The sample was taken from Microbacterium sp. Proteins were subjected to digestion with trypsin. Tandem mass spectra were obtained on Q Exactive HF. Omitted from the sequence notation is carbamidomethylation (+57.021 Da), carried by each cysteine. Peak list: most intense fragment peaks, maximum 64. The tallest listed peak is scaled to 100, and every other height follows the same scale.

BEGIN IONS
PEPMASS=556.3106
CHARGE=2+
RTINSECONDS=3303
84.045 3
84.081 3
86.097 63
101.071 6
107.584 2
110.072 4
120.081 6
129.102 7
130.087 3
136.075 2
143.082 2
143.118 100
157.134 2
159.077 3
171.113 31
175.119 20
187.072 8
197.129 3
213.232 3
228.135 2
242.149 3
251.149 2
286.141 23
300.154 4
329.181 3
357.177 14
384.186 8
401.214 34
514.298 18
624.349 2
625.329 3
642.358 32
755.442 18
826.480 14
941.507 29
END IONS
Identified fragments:
175.119	y1+ +R
401.214	y3+ +PE
514.298	y4+ +I
642.358	y5+ +Q
755.442	y6+ +L
826.480	y7+ +A
941.507	y8+ +D
171.113	b2+ +GI
286.141	b3+ +D
357.177	b4+ +A
384.186	y3-NH3+
624.349	y5-H2O+
625.329	y5-NH3+
143.118	a2+
329.181	a4+
159.077	int DA-CO
187.072	int DA
242.149	int LQ
300.154	int IDA
84.045	immonium E-H2O
86.097	immonium L/I
101.071	immonium Q
Assignment: GIDALQIPER
ID confidence: high, 95%
Modifications: none; Elemental formula: C48H82N14O16; Error: +3.0 ppm; Explained intensity: 91%; Backbone bonds with an ion: 7 of 9; Order not fixed by the main ion series: G1-I2, P8-E9